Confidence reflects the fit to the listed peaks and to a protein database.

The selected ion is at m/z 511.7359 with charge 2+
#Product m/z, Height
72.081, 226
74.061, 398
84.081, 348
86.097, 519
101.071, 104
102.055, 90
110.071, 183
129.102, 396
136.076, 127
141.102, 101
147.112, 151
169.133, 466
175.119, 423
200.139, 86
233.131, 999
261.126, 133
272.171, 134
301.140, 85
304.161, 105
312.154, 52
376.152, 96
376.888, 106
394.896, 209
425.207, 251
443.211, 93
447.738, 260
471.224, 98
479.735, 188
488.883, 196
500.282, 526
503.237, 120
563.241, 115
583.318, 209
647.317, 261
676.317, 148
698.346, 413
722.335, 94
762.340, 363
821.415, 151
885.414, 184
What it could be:
1) M(ox)IDM(ox)PVER | 99%
Precursor mass error: -0.0 ppm; Intensity explained: 50%; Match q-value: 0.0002; Source protein: RNA-binding protein with serine-rich domain 1 (RNPS1, Q15287); Taxon: Homo sapiens; Order not shown by the fragments: M1-I2, P5-V6
Peak labels: {"y1": 175.119, "y2": 304.161, "y4": 500.282, "y5": 647.317, "y6": 762.340, "b2": 261.126, "b3": 376.152, "y5-CH4SO": 583.318, "y6-CH4SO": 698.346, "b3-CH4SO": 312.154, "a2": 233.131, "precursor-CH4SO^2": 479.735, "imm(V)": 72.081, "imm(L/I)": 86.097, "imm(E)": 102.055}

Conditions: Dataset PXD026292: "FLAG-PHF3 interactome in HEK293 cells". Species of origin: Homo sapiens. Sample conditions: strain: HEK293T; material: cells (anti-FLAG immunoprecipitate); time: 48 h after transfection; extract: glycine eluate, trypsin digest. Digestion: trypsin. Instrument and fragmentation method: Q Exactive, HCD.